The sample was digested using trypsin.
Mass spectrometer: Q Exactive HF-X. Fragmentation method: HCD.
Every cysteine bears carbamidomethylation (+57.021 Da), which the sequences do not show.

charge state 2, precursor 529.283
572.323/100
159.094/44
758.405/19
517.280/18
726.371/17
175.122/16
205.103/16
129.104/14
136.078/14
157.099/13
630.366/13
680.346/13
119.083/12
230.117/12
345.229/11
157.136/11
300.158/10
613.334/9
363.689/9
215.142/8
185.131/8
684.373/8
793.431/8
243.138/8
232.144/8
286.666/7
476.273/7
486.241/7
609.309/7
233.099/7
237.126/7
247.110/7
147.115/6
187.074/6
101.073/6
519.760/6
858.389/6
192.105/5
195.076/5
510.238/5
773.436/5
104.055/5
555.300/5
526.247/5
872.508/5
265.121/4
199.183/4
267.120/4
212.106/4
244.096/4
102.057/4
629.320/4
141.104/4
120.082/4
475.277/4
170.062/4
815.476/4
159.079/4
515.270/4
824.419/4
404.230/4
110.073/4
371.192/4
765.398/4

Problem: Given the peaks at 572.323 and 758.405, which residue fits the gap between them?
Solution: Observed difference: 186.082. Matching residue: tryptophan (W). Residue mass: 186.079.

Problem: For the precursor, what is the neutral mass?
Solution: Taking the proton mass 1.00728 off the m/z and then multiplying by 2 gives 1056.551 Da.

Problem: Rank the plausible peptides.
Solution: ADIWPATQR
Posterior probability: 0.95

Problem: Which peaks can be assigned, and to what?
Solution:
- 175.122: y1
- 404.230: y3
- 572.323: y5
- 286.666: y5(2+)
- 758.405: y6
- 187.074: b2
- 300.158: b3
- 486.241: b4
- 555.300: y5-NH3
- 371.192: y6-NH3(2+)
- 159.079: a2
- 101.073: Q immonium
- 159.094: W immonium

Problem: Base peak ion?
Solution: m/z: 572.323 | Ion: y5 | Description: the last 5 residues (PATQR), charge 1+

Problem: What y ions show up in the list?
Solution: y1, y3, y5 and y6.

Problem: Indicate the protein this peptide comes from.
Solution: MazG-like protein (CKN69_09095, A0A7Z8G3U6, Carnobacterium divergens), residues 53 to 61.

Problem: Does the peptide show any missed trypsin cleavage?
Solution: None were missed.